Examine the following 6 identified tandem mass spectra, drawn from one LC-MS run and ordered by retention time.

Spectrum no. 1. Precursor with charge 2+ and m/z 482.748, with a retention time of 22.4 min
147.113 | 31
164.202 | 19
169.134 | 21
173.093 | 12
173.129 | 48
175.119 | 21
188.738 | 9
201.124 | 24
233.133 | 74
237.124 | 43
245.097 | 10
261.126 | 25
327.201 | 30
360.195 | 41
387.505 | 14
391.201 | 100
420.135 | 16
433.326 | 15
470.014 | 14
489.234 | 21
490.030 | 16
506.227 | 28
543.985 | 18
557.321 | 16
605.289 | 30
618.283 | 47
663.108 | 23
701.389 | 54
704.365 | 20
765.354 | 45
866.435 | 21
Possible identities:
  M[+15.9949]LVVDPM[+15.9949]K [0.99]
Peaks accounted for:
y1 147.113
a2 233.133
b2 261.126
y3-CH4SO 327.201
b3 360.195
y3 391.201
y4 506.227
y6 704.365

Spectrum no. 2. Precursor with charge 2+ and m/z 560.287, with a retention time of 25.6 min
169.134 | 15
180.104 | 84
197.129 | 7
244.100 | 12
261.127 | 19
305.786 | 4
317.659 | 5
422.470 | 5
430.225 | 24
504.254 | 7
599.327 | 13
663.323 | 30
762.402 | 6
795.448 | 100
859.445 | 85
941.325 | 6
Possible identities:
  IM[+15.9949]PVGINM[+15.9949]GR [0.90]
Peaks accounted for:
b2-CH4SO 197.129
b2 261.127
y8(2+) 430.225
y6-CH4SO 599.327
y6 663.323
y8-CH4SO 795.448
y8 859.445

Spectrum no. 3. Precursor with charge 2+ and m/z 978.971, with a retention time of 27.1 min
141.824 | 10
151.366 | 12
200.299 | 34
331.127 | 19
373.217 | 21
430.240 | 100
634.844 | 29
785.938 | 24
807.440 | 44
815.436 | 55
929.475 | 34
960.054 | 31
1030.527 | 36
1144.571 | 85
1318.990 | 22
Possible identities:
  LDENGNGLNTNGGGTIGPTR [0.90]
Peaks accounted for:
y3 373.217
y4 430.240
y9 815.436
y10 929.475
y11 1030.527
y12 1144.571

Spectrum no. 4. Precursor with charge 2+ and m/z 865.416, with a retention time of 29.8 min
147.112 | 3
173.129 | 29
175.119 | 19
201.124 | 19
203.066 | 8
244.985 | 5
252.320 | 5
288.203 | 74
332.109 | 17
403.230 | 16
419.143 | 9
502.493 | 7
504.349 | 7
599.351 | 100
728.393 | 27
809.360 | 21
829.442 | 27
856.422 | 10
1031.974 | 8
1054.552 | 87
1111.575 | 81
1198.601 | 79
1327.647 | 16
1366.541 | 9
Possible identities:
  SLSDESGPQTEPVDIR [0.99]
Peaks accounted for:
a2 173.129
y1 175.119
b2 201.124
int(SD) 203.066
y2 288.203
int(SDE) 332.109
y3 403.230
int(SDES) 419.143
y5 599.351
y6 728.393
y7 829.442
y9 1054.552
y10 1111.575
y11 1198.601
y12 1327.647

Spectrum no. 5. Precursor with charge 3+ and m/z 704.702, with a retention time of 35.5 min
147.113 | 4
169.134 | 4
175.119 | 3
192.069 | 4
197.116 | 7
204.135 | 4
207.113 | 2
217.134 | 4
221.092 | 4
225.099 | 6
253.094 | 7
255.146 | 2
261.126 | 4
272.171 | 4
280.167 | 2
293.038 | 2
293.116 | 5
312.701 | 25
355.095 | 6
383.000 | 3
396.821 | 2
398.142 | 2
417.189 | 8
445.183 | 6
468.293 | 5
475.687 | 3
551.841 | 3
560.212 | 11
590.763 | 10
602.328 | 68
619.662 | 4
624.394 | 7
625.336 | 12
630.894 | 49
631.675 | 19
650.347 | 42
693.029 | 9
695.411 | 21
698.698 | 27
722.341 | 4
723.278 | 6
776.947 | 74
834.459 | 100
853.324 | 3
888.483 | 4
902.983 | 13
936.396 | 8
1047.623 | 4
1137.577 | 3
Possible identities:
  YGSHDYEPVVLIDRPVPR [0.99]
Peaks accounted for:
y1 175.119
b2 221.092
int(SH) 225.099
int(HD) 253.094
y2-NH3 255.146
y2 272.171
y5(2+) 312.701
a4 417.189
b4 445.183
y4 468.293
b5 560.212
y15(3+) 602.328
y5 624.394
y11(2+) 630.894
y17(3+) 650.347
y12(2+) 695.411
parent-H2O(3+) 698.698
b6 723.278
y13(2+) 776.947
y14(2+) 834.459
y15(2+) 902.983
y9-NH3 1047.623

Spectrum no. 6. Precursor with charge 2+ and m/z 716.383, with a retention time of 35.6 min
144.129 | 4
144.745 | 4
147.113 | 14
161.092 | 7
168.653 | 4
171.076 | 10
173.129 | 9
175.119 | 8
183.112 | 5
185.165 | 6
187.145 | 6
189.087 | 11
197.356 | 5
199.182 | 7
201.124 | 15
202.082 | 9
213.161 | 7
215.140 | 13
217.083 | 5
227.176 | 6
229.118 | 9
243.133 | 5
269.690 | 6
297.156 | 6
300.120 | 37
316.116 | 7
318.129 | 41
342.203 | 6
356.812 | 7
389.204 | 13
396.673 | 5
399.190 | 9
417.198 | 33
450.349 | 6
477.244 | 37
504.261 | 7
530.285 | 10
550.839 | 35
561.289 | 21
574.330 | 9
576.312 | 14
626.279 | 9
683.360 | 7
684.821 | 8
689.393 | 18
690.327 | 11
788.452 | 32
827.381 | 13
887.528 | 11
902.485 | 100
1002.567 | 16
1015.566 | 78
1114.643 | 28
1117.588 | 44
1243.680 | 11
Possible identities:
  TSEVIIVEGEIDK [0.99]
Peaks accounted for:
y1 147.113
a2 161.092
b2-H2O 171.076
int(VI-CO) 185.165
b2 189.087
int(II-CO) 199.182
int(EV-CO) 201.124
int(VI) 213.161
int(EI-CO) 215.140
int(SE) 217.083
int(II) 227.176
int(EV) 229.118
int(EI) 243.133
b3-H2O 300.120
int(EGE) 316.116
b3 318.129
int(EVI) 342.203
a4 389.204
b4-H2O 399.190
b4 417.198
y4 504.261
b5 530.285
y5 561.289
y6 690.327
y8 902.485
y9 1015.566
y10 1114.643
y11 1243.680

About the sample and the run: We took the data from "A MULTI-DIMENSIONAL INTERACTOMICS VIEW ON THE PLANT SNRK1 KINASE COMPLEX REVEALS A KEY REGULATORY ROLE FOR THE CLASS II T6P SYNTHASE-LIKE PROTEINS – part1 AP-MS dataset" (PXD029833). Species of origin: Arabidopsis thaliana. Digestion: trypsin.